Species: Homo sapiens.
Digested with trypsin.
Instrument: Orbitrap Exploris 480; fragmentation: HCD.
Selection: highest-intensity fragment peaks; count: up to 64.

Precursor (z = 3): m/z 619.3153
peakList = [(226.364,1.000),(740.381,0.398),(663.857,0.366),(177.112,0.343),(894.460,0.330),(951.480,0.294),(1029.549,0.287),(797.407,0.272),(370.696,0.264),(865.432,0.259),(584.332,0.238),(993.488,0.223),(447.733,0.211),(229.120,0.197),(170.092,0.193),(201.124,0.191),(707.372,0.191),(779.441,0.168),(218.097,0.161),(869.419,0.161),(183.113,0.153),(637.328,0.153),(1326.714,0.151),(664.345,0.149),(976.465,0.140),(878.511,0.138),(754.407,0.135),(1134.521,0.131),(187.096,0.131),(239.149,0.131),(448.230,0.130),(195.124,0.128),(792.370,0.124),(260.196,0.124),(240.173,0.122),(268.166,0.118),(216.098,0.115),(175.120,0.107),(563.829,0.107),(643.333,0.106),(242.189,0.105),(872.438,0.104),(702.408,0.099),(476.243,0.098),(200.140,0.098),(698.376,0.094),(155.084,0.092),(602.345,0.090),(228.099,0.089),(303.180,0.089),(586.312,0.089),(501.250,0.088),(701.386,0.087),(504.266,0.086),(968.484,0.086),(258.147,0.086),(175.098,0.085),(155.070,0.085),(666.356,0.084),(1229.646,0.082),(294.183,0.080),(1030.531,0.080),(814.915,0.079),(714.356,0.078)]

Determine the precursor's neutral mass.
The value is 1854.924 Da, the product of (m/z − 1.00728) and 3.

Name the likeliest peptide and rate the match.
QVLC[Carbamidomethyl]YQLGPGPGPWQR, probability 99%

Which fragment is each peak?
* 175.120 = y1+
* 303.180 = y2+
* 586.312 = y4+
* 643.333 = y5+
* 740.381 = y6+
* 370.696 = y6++
* 797.407 = y7+
* 894.460 = y8+
* 447.733 = y8++
* 951.480 = y9+
* 476.243 = y9++
* 814.915 = y14++
* 501.250 = b4+
* 792.370 = b6+
* 200.140 = a2+
* 268.166 = internal LGP

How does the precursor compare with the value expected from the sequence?
The calculated m/z is 619.3139, so the error is +2.2 ppm.

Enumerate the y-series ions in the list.
y1, y2, y4, y5, y6, y7, y8, y9 and y14.

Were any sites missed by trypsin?
No missed sites.